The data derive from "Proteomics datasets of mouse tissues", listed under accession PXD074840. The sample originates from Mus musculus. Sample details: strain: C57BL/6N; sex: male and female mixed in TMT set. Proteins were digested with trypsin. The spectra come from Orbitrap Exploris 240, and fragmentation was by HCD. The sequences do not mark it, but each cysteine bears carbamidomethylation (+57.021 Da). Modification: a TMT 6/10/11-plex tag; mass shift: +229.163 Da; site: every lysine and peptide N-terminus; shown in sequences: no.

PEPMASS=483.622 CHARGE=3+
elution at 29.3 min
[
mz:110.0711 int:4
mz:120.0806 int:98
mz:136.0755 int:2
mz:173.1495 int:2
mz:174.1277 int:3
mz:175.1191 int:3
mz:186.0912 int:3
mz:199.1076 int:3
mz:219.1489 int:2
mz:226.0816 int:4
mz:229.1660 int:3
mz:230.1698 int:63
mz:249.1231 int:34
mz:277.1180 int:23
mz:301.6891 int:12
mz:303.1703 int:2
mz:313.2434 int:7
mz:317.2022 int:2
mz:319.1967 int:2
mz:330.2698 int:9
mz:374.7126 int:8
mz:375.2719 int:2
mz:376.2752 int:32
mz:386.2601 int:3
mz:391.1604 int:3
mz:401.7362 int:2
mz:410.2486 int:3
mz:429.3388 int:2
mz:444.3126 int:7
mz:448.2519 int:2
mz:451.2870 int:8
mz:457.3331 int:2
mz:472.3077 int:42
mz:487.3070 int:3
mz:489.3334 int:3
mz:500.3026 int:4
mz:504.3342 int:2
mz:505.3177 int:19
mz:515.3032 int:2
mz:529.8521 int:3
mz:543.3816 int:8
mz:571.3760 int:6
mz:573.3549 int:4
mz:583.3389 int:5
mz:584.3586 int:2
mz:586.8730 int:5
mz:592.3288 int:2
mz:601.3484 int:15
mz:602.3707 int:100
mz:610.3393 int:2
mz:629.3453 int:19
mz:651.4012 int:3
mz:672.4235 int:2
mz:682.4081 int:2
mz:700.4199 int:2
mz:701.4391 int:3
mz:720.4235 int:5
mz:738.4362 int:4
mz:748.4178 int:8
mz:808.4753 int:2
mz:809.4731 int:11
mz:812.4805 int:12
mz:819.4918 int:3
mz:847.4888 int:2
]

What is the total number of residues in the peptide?
11 residues.

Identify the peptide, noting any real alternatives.
SAVFNGSILRR [90%]

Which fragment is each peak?
120.0806 imm(F)
175.1191 y1
230.1698 tag ion
317.2022 b1
487.3070 b3
701.4391 y6
720.4235 a5
748.4178 b5